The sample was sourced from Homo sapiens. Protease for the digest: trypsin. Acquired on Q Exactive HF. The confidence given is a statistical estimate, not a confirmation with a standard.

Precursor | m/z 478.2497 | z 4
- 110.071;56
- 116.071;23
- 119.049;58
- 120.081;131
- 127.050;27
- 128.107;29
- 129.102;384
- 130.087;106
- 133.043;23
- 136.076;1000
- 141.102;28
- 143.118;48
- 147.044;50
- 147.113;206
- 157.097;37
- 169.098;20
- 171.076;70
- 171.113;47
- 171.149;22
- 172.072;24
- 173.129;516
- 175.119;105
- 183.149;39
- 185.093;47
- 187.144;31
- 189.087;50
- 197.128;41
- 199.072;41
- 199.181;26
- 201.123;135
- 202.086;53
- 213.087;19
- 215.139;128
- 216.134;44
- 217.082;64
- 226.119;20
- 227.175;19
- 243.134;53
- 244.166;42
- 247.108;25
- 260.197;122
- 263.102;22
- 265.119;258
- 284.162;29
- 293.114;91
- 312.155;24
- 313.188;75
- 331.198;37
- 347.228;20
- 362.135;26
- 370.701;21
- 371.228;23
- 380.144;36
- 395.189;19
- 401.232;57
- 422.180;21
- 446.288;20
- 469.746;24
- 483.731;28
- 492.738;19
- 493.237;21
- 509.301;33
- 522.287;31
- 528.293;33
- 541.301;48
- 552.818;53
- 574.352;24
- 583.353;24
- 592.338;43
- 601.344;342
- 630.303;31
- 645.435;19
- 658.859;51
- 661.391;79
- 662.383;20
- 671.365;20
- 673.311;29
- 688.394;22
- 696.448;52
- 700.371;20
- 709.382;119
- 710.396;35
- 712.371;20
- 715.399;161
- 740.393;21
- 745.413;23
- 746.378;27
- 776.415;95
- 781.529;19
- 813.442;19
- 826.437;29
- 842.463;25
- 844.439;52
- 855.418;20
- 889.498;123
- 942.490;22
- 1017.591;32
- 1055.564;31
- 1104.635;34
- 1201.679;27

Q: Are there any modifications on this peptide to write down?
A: Negative.

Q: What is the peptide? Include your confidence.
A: YESLTDPSKLDSGKELK
Conf.: firm, 99%

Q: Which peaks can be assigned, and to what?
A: 136.076 immonium Y, 173.129 int SL-CO, 129.102 y1-H2O, 601.344 y11²⁺, 265.119 a2, 147.113 y1, 201.123 int SL, 215.139 int LT, 889.498 y8, 260.197 y2, 709.382 y13²⁺, 130.087 y1-NH3, 776.415 y7, 293.114 b2, 661.391 y6, 313.188 int PSK, 217.082 int ES, 401.232 y11³⁺, 243.134 int EL, 552.818 y10²⁺, 658.859 y12²⁺, 189.087 int ES-CO, 541.301 int PSKLD, 185.093 int PS, 216.134 int SK, 592.338 y11-H2O²⁺, 199.072 int ES-H2O, 197.128 int LT-H2O, 157.097 int PS-CO, 331.198 y6²⁺, 380.144 b3, 1104.635 y10, 509.301 y9²⁺, 1017.591 y9, 187.144 int LT-CO, 1201.679 y11, 362.135 b3-H2O, 574.352 y5, 371.228 y3-H2O, 700.371 y13-H2O²⁺, 213.087 int DP

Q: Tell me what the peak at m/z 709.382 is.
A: m/z: 709.382 | Ion: y13²⁺ | Description: the last 13 residues (TDPSKLDSGKELK), charge 2+

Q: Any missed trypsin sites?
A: n = 2; after K9 and K14.

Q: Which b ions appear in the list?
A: b2 and b3.

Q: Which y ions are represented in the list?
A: y1, y2, y5, y6, y7, y8, y9, y10, y11, y12 and y13.